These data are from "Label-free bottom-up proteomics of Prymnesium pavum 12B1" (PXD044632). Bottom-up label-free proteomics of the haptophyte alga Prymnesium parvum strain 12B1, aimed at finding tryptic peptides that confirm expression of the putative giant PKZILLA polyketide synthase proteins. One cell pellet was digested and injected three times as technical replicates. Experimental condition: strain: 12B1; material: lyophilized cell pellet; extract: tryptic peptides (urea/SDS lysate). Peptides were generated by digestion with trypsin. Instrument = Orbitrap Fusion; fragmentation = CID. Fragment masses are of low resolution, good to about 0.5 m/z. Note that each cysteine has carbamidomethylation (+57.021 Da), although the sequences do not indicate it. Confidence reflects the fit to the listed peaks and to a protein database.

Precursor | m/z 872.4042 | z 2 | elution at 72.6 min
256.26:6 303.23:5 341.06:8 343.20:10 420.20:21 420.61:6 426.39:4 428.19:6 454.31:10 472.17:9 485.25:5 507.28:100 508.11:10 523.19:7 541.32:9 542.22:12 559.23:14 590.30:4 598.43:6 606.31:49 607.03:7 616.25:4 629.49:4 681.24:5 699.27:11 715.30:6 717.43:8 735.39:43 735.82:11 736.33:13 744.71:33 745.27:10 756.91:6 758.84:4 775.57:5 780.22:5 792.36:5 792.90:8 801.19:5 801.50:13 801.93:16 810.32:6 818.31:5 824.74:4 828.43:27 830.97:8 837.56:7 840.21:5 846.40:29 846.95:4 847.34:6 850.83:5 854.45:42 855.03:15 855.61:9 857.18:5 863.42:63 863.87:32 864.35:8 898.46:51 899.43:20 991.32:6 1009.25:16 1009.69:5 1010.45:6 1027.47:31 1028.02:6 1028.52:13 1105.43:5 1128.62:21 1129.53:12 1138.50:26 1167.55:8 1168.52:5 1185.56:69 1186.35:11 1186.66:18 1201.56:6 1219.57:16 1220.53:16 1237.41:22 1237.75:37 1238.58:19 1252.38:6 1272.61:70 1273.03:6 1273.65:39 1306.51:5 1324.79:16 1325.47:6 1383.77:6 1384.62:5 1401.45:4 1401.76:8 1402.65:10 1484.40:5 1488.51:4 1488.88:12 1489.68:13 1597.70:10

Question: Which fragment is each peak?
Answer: 507.28 y4, 1272.61 y11, 1185.56 y10, 863.42 precursor-H2O(2+), 898.46 y7, 606.31 y5, 735.39 y6, 1237.75 b12, 744.71 y13(2+), 1027.47 y8, 846.40 b9, 828.43 b9-H2O, 1138.50 b11, 420.20 y3, 1128.62 y9, 899.43 y7 13C, 1238.58 b12 13C, 1219.57 b12-H2O, 559.23 b6, 801.50 y14(2+), 542.22 b6-NH3, 1129.53 y9 13C, 735.82 y13-H2O(2+), 699.27 b8-H2O, 508.11 y4 13C, 1597.70 b15, 454.31 b5-H2O, 343.20 b4, 541.32 b6-H2O, 472.17 b5, 1401.76 y12, 1167.55 y10-H2O, 1383.77 y12-H2O, 598.43 b7-H2O, 256.26 b3, 1306.51 b13-H2O, 616.25 b7

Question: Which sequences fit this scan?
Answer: AALSESGTEYEVSCLK 99%

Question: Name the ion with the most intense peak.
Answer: m/z 507.28 is identified as y4, representing the last 4 residues (SCLK), charge 1+.

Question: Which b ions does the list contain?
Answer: b3, b4, b5, b6, b7, b9, b11, b12 and b15.